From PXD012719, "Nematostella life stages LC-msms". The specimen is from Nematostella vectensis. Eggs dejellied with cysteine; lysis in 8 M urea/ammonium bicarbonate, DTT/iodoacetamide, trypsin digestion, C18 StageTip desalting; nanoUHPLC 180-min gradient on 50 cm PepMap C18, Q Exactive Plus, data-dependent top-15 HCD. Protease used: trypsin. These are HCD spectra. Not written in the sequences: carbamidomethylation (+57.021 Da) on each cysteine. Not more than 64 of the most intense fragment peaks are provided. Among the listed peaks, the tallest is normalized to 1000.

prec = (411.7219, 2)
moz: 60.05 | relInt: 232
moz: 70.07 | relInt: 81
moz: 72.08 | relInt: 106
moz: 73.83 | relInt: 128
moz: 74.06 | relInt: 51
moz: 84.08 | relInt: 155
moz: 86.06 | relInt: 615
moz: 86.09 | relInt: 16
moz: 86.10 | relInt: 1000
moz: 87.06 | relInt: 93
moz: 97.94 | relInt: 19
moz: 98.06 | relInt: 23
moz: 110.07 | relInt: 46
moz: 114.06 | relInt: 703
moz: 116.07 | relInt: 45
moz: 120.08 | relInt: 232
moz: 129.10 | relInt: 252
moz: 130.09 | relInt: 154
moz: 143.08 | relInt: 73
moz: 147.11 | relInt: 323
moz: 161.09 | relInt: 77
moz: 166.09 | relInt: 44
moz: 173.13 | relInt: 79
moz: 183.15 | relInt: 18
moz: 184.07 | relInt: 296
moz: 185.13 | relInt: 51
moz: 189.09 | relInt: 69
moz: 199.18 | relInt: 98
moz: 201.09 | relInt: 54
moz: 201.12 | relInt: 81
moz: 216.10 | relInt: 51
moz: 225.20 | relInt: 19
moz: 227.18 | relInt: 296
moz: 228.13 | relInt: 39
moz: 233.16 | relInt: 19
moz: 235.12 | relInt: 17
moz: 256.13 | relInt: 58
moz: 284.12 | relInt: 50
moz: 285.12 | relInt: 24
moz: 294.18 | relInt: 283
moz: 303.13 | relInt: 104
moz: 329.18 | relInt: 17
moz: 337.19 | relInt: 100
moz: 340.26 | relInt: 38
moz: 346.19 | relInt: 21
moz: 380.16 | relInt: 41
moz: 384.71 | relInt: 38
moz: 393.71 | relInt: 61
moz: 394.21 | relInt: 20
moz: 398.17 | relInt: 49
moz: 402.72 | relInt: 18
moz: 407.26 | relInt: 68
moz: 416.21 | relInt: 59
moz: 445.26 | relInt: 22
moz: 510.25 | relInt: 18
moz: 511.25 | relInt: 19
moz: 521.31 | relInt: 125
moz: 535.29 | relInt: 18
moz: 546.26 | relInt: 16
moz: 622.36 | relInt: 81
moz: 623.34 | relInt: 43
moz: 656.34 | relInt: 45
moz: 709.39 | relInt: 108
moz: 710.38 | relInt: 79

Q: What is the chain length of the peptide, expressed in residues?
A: 7 residues in total.

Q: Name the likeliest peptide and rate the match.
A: [+42.0106]-ASTNLFK
Probability correct: 0.99

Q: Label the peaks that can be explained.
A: 147.11 y1, 294.18 y2, 407.26 y3, 521.31 y4, 622.36 y5, 709.39 y6, 114.06 b1, 201.09 b2, 129.10 y1-H2O, 130.09 y1-NH3, 346.19 y6-H2O++, 284.12 b3-H2O, 398.17 b4-H2O, 511.25 b5-H2O, 86.06 a1, 402.72 parent-H2O++, 161.09 int(ST-CO), 189.09 int(ST), 216.10 int(TN), 228.13 int(NL), 285.12 int(STN-H2O), 303.13 int(STN), 329.18 int(TNL), 416.21 int(STNL), 60.05 Imm-S, 74.06 Imm-T, 84.08 Imm-K-NH3, 86.10 Imm-L/I, 87.06 Imm-N, 120.08 Imm-F

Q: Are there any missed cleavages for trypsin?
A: None present.

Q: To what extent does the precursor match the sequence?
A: Calculated m/z 411.7214 implies an error of +1.1 ppm.